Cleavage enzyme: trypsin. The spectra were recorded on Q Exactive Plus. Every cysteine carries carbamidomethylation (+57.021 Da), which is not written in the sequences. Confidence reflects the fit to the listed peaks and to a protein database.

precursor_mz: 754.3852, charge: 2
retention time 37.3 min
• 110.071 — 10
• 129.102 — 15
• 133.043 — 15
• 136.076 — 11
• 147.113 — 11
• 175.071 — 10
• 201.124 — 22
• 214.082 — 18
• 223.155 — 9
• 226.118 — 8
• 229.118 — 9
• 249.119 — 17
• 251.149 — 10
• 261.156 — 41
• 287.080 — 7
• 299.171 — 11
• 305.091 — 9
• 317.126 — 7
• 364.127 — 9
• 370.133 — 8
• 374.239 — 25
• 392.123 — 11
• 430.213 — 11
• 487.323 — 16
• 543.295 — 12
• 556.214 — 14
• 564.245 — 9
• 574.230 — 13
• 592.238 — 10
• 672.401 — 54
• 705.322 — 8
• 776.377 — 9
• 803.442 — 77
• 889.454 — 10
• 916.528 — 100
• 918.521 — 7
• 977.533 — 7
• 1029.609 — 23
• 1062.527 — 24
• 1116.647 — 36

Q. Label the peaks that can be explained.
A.
147.113 → y1 +K
261.156 → y2 +N
374.239 → y3 +I
487.323 → y4 +L
672.401 → y6 +GQ
803.442 → y7 +M
916.528 → y8 +I
1029.609 → y9 +I
1116.647 → y10 +S
175.071 → b2 +SS
392.123 → b4 +GC
592.238 → b6 +SI
705.322 → b7 +I
129.102 → y1-H2O
214.082 → b3-H2O
574.230 → b6-H2O
364.127 → a4
564.245 → a6
201.124 → internal-SI
287.080 → internal-SGC-H2O
299.171 → internal-GQL
305.091 → internal-SGC
317.126 → internal-MGQ
430.213 → internal-IMGQ
133.043 → Imm-C(cam)

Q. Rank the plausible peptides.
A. SSGCSIIMGQLINK
Reliability: 99%

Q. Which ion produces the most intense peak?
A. The peak at m/z 916.528 is assigned to y8, which represents the last 8 residues (IMGQLINK), charge 1+.

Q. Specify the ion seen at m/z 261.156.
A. The annotation at m/z 261.156 is y2, which stands for the last 2 residues (NK), charge 1+.